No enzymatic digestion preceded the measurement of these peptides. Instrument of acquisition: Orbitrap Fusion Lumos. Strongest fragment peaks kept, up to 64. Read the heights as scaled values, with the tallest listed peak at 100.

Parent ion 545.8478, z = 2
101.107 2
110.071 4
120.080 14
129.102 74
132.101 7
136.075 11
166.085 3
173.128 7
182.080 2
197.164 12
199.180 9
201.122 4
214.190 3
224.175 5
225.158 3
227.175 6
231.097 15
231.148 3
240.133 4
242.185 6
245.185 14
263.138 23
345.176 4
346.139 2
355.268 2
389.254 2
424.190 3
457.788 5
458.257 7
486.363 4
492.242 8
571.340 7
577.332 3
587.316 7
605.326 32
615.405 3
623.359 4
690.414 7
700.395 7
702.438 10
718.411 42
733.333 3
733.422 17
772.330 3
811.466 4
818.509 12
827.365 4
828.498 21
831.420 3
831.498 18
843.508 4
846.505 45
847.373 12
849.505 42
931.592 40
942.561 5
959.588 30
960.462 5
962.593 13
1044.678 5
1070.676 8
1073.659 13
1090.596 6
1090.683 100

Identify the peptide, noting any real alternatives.
1. KIFSEKLLL	0.99

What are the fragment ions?
- 1090.68: precursor
- 846.51: b7
- 849.51: y7
- 931.59: a8
- 605.33: b5
- 959.59: b8
- 828.50: b7-18
- 831.50: y7-18
- 733.42: b6
- 245.19: y2
- 120.08: imm. F
- 962.59: y8
- 818.51: a7
- 702.44: y6
- 492.24: internal FSEK
- 458.26: internal SEKL
- 587.32: b5-18
- 132.10: y1
- 242.19: b2
- 227.18: y2-18
- 942.56: b8-17
- 224.18: b2-18
- 486.36: y4
- 345.18: internal SEK
- 577.33: a5
- 214.19: a2
- 225.16: b2-17
- 615.41: y5
- 355.27: internal KLL
- 389.25: b3
- 101.11: a1

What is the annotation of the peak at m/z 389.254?
m/z 389.254: b3, the first 3 residues (KIF), charge 1+.

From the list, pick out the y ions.
y1, y2, y4, y5, y6, y7 and y8.

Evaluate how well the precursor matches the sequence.
The calculated m/z comes out at 545.8472, for an error of +1.2 ppm.

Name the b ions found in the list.
b2, b3, b5, b6, b7 and b8.